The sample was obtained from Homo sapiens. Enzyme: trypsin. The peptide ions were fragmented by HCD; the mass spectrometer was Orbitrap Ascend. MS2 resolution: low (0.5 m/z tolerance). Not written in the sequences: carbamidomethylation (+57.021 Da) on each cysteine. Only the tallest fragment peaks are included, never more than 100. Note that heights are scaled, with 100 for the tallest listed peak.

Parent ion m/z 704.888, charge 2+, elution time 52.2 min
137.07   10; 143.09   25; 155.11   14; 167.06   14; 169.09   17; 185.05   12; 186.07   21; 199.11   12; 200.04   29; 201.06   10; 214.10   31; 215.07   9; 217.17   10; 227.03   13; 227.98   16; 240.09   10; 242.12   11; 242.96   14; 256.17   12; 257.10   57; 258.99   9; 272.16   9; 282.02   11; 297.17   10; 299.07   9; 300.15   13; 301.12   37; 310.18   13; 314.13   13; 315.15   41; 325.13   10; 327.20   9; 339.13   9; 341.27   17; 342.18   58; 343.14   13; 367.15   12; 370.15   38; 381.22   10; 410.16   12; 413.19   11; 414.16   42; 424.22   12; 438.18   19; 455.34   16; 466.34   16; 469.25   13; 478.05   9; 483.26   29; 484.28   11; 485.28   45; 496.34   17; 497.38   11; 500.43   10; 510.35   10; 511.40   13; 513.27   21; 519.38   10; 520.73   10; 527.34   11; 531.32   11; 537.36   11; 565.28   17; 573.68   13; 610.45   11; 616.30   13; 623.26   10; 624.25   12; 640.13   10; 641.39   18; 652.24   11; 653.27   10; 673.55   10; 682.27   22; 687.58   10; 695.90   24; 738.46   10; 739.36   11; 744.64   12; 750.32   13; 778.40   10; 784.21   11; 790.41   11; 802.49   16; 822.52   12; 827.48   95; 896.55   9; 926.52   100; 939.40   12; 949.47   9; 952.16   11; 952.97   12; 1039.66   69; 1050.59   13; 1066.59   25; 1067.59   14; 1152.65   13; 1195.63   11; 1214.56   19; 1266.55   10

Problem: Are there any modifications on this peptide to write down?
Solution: Yes. On the peptide: a heavy SILAC label on K13.

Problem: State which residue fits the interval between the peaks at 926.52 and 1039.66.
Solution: Gap 113.14: leucine or isoleucine (L/I), residue mass 113.08.

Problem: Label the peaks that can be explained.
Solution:
mz,ion
155.11,y1+ +K[Label:13C(6)15N(2)]
315.15,y2+ +C
414.16,y3+ +V
527.34,y4+ +L
641.39,y5+ +N
827.48,y7+ +GE
926.52,y8+ +V
1039.66,y9+ +L
1152.65,y10+ +I
1266.55,y11+ +N
143.09,b2+ +AA
257.10,b3+ +N
370.15,b4+ +I
483.26,b5+ +L
137.07,y1-H2O+
297.17,y2-H2O+
240.09,b3-NH3+
466.34,b5-NH3+
342.18,a4+
455.34,a5+
695.90,parent-H2O++
484.28,b5+ M+1

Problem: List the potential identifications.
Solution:
1) AANILVGENLVCK[Label:13C(6)15N(2)] 99%

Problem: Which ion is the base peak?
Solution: m/z 926.52 is due to y8+, that is, the last 8 residues (VGENLVCK), charge 1+.

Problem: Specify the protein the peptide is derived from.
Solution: Tyrosine-protein kinase Yes (YES1, P07947), residues 399 to 411; it is shared, with other genes numbering 1.

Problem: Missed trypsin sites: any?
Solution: No missed cleavages.